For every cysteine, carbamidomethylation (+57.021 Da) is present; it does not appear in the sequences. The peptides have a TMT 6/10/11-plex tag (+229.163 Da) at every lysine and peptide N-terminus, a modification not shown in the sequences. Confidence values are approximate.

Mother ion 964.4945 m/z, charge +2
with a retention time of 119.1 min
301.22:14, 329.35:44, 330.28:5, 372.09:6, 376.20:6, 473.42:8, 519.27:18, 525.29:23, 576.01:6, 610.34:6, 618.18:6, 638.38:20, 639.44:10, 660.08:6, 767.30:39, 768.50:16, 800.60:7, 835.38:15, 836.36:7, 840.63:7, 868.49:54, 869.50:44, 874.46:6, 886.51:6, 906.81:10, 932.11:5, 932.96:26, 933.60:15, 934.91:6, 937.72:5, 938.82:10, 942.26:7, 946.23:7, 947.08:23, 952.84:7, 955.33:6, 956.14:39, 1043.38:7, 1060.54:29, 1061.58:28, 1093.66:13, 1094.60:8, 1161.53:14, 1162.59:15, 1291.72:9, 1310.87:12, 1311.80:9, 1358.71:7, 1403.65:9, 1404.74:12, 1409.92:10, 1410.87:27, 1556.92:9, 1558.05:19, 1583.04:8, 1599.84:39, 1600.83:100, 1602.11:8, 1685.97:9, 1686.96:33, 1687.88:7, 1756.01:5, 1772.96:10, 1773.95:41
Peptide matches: {"VPVLETPQGCVFESH": "99%"}
Mass error: +1.7 ppm
Bonds covered: 11 of 14
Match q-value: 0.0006
Protein match: DNA helicase (PAPYR_5678, A0ABQ8ULA4)
Position in protein: 953-967
Taxon: Paratrimastix pyriformis
Neutral mass: 1926.974 Da
Peaks accounted for:
301.22:14 a1, 329.35:44 b1, 330.28:5 unassigned, 372.09:6 y3, 376.20:6 unassigned, 473.42:8 y8-H2O²⁺, 519.27:18 y4, 525.29:23 b3, 576.01:6 unassigned, 610.34:6 a4, 618.18:6 y5, 638.38:20 b4, 639.44:10 b4 13C, 660.08:6 unassigned, 767.30:39 b5, 768.50:16 b5 13C, 800.60:7 y14²⁺, 835.38:15 y7, 836.36:7 y7 13C, 840.63:7 a6, 868.49:54 b6, 869.50:44 unassigned, 874.46:6 unassigned, 886.51:6 unassigned, 906.81:10 unassigned, 932.11:5 unassigned, 932.96:26 unassigned, 933.60:15 unassigned, 934.91:6 unassigned, 937.72:5 a7, 938.82:10 unassigned, 942.26:7 unassigned, 946.23:7 unassigned, 947.08:23 unassigned, 952.84:7 unassigned, 955.33:6 unassigned, 956.14:39 unassigned, 1043.38:7 y9-NH3, 1060.54:29 y9, 1061.58:28 unassigned, 1093.66:13 b8, 1094.60:8 b8 13C, 1161.53:14 y10, 1162.59:15 unassigned, 1291.72:9 unassigned, 1310.87:12 b10, 1311.80:9 b10 13C, 1358.71:7 unassigned, 1403.65:9 y12, 1404.74:12 unassigned, 1409.92:10 b11, 1410.87:27 unassigned, 1556.92:9 b12, 1558.05:19 unassigned, 1583.04:8 unassigned, 1599.84:39 y14, 1600.83:100 unassigned, 1602.11:8 unassigned, 1685.97:9 b13, 1686.96:33 unassigned, 1687.88:7 unassigned, 1756.01:5 b14-NH3, 1772.96:10 b14, 1773.95:41 unassigned

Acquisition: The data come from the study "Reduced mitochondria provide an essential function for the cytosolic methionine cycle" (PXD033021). The material is from Paratrimastix pyriformis. Recorded for this sample: material: cells; tmt channels: differential centrifugation subcellular fractions (LOPIT). Digestion protease: trypsin. Fragmentation: CID; instrument: Orbitrap Fusion. Fragment masses are of low resolution, good to about 0.5 m/z.